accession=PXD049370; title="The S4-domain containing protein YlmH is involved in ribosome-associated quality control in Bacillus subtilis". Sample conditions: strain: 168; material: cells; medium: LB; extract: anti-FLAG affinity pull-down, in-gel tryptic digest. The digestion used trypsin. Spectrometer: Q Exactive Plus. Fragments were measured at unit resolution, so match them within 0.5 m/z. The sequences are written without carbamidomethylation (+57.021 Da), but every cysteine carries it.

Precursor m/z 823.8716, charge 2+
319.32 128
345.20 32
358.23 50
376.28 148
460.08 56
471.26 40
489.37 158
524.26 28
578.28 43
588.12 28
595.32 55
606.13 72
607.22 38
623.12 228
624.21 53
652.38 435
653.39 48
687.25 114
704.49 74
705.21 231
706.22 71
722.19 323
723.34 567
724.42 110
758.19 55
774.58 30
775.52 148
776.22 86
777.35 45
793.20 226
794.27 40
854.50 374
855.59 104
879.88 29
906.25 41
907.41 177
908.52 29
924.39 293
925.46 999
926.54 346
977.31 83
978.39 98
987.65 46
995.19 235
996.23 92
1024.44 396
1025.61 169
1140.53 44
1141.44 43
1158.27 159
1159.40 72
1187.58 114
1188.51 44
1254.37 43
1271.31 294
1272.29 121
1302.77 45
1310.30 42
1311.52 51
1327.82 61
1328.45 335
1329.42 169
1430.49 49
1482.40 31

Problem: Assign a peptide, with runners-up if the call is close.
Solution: DNDDYVAMAYIGTAK, 0.99

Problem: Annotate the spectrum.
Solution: {"y3": 319.32, "y4": 376.28, "y5": 489.37, "y6": 652.38, "y7": 723.34, "y8": 854.50, "y9": 925.46, "y10": 1024.44, "y11": 1187.58, "y12": 1302.77, "b3": 345.20, "b4": 460.08, "b5": 623.12, "b6": 722.19, "b7": 793.20, "b8": 924.39, "b9": 995.19, "b10": 1158.27, "b11": 1271.31, "b12": 1328.45, "y4-H2O": 358.23, "y5-H2O": 471.26, "b5-NH3": 606.13, "b6-NH3": 705.21, "b7-NH3": 776.22, "b8-H2O": 906.25, "b9-H2O": 977.31, "b9-NH3": 978.39, "b10-H2O": 1140.53, "b11-NH3": 1254.37, "b12-NH3": 1311.52, "a5": 595.32, "y9-H2O or b8-NH3": 907.41, "b5-NH3+i": 607.22, "b5+i": 624.21, "y6+i": 653.39, "y7+i": 724.42, "b7-NH3+i": 777.35, "b7+i": 794.27, "y8+i": 855.59, "y9+i": 926.54, "b9+i": 996.23, "y10+i": 1025.61, "b10+i": 1159.40, "y11+i": 1188.51, "b11+i": 1272.29, "b12+i": 1329.42}

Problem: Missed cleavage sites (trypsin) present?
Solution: Missed sites: 0.

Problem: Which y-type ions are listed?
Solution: y3, y4, y5, y6, y7, y8, y9, y10, y11 and y12.

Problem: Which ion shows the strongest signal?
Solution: m/z 925.46, ion y9, the last 9 residues (AMAYIGTAK), charge 1+.